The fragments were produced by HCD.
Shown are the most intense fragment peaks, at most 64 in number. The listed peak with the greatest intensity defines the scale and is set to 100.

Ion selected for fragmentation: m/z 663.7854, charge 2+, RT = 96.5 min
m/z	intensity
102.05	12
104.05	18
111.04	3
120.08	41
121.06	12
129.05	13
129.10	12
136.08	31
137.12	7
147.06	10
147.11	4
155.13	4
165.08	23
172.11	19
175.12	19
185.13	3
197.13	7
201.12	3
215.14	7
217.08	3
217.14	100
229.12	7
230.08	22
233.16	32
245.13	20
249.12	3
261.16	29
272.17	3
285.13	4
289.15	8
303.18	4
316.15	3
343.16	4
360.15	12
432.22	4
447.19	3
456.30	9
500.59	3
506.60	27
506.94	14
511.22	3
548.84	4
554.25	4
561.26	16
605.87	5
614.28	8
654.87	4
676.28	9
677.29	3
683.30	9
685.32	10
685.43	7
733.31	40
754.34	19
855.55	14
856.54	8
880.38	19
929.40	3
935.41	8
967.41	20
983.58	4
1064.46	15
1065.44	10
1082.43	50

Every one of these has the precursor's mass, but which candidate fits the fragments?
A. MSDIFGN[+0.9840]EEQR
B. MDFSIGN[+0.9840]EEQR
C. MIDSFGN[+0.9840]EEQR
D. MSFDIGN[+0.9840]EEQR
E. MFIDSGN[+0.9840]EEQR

It's C: MIDSFGN[+0.9840]EEQR. Number of matched b and y ions: 8 for A, 6 for B, 12 for C, 6 for D and 6 for E.

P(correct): 99%
Assigned peaks:
102.05,Imm-E
104.05,Imm-M
120.08,Imm-F
175.12,y1
201.12,int. ID-CO
217.14,a2
229.12,int. ID
245.13,b2
303.18,y2
316.15,int. IDS
360.15,b3
432.22,y3
447.19,b4
561.26,y4
676.28,y5
733.31,y6
880.38,y7
967.41,y8
1082.43,y9